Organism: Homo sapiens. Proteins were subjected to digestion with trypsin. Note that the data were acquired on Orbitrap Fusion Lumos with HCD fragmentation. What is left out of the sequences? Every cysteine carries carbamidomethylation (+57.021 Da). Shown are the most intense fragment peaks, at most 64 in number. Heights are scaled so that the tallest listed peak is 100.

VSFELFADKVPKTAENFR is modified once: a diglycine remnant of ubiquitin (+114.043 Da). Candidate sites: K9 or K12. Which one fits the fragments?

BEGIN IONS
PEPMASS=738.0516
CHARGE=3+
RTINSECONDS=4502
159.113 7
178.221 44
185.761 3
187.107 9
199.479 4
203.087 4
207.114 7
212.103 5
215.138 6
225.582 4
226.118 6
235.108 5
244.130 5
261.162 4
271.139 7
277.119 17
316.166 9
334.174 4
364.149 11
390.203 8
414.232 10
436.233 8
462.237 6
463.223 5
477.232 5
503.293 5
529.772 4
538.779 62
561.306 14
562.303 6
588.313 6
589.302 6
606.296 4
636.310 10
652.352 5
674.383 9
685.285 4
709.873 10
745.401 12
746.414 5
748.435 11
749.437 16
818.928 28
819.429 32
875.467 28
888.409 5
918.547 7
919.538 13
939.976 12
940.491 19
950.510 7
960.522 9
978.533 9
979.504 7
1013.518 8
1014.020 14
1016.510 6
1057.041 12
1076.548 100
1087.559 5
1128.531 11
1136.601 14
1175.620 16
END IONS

K12, not K9, is consistent with y8^2 at 538.779, y8 at 1076.548 and y9 at 1175.620. K12 bears the modification, and the peptide is VSFELFADKVPK[+114.0429]TAENFR.

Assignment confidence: confident
Interpreted peaks: y3 436.23, y5 636.31, y7 979.50, y8 1076.55, y8^2 538.78, y9 1175.62, y9^2 588.31, y10^2 652.35, y11^2 709.87, y12^2 745.40, y13^2 818.93, y14^2 875.47, y15^2 939.98, y16^2 1013.52, y17^2 1057.04, b2 187.11, b3 334.17, b4 463.22, b10 1136.60, y8-H2O^2 529.77, b3-H2O 316.17, a2 159.11, internal SF-CO 207.11, internal SF 235.11, internal DK 244.13, internal LF 261.16, internal FE 277.12, internal SFE 364.15, internal FEL 390.20, internal ADKV 414.23, internal FADK 462.24, internal SFEL 477.23, y13^2 isotope 819.43, y16^2 isotope 1014.02